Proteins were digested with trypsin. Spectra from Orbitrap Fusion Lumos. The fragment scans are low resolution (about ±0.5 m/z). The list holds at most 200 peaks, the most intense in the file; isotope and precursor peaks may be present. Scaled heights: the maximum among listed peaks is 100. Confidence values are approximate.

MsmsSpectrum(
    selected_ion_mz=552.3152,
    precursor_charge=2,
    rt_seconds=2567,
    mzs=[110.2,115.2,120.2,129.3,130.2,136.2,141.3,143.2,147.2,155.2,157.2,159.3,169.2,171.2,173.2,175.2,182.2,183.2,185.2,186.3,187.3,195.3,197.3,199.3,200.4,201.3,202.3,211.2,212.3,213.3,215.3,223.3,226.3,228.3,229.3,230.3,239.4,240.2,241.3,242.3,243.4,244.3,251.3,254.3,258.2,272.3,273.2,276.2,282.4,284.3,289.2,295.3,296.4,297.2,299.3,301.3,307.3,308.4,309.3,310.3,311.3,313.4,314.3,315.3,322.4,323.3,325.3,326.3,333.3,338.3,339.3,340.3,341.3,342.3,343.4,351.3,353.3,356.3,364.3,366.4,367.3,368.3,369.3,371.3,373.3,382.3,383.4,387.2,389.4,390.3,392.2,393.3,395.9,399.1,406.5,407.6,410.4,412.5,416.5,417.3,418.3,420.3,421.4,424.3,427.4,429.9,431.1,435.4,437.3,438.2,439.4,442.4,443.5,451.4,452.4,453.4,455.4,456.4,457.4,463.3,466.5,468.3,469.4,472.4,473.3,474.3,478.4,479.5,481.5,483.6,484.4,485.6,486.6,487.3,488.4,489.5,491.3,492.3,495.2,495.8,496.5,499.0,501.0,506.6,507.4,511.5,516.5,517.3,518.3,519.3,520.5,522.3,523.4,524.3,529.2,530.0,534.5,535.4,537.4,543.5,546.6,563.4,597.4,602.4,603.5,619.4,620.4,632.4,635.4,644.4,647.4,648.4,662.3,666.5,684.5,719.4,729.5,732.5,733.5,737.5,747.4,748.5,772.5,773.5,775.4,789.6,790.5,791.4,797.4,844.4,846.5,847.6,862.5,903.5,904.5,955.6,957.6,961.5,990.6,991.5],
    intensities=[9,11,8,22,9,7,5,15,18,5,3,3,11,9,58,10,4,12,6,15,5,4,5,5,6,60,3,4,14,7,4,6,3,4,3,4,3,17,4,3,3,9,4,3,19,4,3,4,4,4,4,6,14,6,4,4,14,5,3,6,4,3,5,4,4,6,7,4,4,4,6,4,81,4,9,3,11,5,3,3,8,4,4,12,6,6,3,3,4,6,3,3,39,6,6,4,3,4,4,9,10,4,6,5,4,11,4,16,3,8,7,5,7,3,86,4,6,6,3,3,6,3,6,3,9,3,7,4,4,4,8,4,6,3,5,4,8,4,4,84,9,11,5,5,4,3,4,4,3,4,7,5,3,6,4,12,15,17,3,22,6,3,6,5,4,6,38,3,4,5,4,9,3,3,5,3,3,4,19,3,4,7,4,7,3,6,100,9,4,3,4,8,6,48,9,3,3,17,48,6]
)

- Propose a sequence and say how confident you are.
  ISLGLK(+57.02)QC(+57.02)K, probability 0.90

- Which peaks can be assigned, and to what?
  y1 = 147.2, y2 = 307.3, y3 = 435.4, y4 = 620.4, y5 = 733.5, y6 = 790.5, y6 2+ = 395.9, y7 = 903.5, y7 2+ = 452.4, y8 = 990.6, y8 2+ = 495.8, b2 = 201.3, b3 = 314.3, b4 = 371.3, b5 = 484.4, b8 = 957.6, y3-H2O = 417.3, b2-H2O = 183.2, b4-H2O = 353.3, a2 = 173.2, precursor-H2O 2+ = 543.5, b5 13C = 485.6, y6 13C = 791.4, y7 13C = 904.5, y8 13C = 991.5

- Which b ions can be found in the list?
  b2, b3, b4, b5 and b8.

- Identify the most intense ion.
  Peak at m/z 790.5, assigned y6: the last 6 residues (GLKQCK), charge 1+.

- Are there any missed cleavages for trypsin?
  None.

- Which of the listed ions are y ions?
  y1, y2, y3, y4, y5, y6, y7 and y8.